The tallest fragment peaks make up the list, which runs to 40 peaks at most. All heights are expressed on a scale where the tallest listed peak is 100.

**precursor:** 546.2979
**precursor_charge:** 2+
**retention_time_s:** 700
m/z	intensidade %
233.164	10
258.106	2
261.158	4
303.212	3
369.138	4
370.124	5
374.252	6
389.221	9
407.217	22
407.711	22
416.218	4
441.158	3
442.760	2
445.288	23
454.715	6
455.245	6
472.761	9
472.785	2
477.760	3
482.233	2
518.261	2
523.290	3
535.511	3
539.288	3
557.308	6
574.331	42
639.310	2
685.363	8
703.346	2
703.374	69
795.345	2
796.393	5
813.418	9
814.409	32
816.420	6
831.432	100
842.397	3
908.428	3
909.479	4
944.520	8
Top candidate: FIQEEAAKR
ID confidence: 0.99
Could also be: none
Modified residues: none
Monoisotopic mass: 1090.5771 Da
Mass error: +3.8 ppm
Intensity explained: 85%
Bond coverage: 7 of 8
Residues whose order the peaks leave open: K8-R9
Matched peaks: 303.21 [y2]; 374.25 [y3]; 445.29 [y4]; 574.33 [y5]; 703.37 [y6]; 831.43 [y7]; 416.22 [y7^2+]; 944.52 [y8]; 472.76 [y8^2+]; 261.16 [b2]; 389.22 [b3]; 518.26 [b4]; 557.31 [y5-NH3]; 685.36 [y6-H2O]; 813.42 [y7-H2O]; 814.41 [y7-NH3]; 407.22 [y7-H2O^2+]; 407.71 [y7-NH3^2+]; 233.16 [a2]; 258.11 [internal-QE]

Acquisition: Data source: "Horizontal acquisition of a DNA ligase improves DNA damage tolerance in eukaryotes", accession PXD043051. The origin of the sample is Adineta vaga. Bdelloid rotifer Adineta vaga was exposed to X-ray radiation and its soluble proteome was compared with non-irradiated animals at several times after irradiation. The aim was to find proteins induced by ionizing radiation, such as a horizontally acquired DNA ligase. The enzyme used for digestion was trypsin. The mass spectrometer was timsTOF Pro.